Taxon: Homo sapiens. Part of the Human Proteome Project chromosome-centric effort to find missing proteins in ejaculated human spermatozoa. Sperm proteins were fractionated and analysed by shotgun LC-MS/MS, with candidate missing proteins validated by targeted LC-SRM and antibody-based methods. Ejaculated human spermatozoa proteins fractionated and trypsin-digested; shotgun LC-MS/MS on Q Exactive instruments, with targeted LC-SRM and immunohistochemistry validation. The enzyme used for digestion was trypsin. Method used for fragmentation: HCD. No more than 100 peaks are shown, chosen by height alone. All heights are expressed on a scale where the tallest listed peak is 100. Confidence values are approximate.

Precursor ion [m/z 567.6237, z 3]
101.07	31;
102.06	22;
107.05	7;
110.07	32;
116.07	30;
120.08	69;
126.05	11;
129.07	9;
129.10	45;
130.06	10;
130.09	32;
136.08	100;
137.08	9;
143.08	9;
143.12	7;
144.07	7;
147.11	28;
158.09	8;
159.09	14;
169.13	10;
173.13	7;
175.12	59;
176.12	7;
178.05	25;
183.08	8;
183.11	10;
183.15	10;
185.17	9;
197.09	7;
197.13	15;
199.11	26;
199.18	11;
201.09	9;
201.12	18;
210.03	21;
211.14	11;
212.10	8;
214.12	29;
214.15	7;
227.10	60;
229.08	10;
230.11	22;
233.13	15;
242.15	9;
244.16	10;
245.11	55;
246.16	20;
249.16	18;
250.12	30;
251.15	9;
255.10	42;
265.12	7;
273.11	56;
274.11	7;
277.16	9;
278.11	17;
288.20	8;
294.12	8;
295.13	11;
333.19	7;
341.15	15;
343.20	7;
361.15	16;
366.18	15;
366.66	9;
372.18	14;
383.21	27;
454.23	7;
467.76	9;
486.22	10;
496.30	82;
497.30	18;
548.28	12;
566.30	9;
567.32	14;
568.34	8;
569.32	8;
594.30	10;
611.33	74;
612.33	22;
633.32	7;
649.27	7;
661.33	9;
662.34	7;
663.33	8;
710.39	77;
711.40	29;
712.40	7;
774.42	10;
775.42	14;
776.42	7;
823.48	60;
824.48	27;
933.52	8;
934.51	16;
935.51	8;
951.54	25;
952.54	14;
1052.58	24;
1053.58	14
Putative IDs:
1. (ac)-TEVNYTQLVDLHAR: 0.99
Mods: acetylation on the N-terminus
Elemental formula: C74H117N21O25
Theoretical neutral mass: 1699.8529 Da
Precursor mass error: -2.2 ppm
Cleavages seen: 13 of 13
Taxon: Homo sapiens
Order not shown by the fragments: none
Ion assignments: 175.12 is y1, 246.16 is y2, 383.21 is y3, 496.30 is y4, 611.33 is y5, 710.39 is y6, 823.48 is y7, 951.54 is y8, 1052.58 is y9, 144.07 is b1, 273.11 is b2, 372.18 is b3, 486.22 is b4, 158.09 is y1-NH3, 366.18 is y3-NH3, 594.30 is y5-NH3, 933.52 is y8-H2O, 934.51 is y8-NH3, 467.76 is y8-NH3^2, 255.10 is b2-H2O, 116.07 is a1, 245.11 is a2, 212.10 is internal-TQ-H2O, 214.12 is internal-VN, 214.15 is internal-QL-CO, 230.11 is internal-TQ, 242.15 is internal-QL, 250.12 is internal-NY-CO, 251.15 is internal-LH, 265.12 is internal-YT, 278.11 is internal-NY, 343.20 is internal-TQL, 101.07 is imm. Q, 102.06 is imm. E, 110.07 is imm. H, 136.08 is imm. Y, 137.08 is imm. Y iso1, 176.12 is y1 iso1, 274.11 is b2 iso1, 497.30 is y4 iso1, 612.33 is y5 iso1, 711.40 is y6 iso1, 712.40 is y6 iso2, 824.48 is y7 iso1, 935.51 is y8-NH3 iso1, 952.54 is y8 iso1, 1053.58 is y9 iso1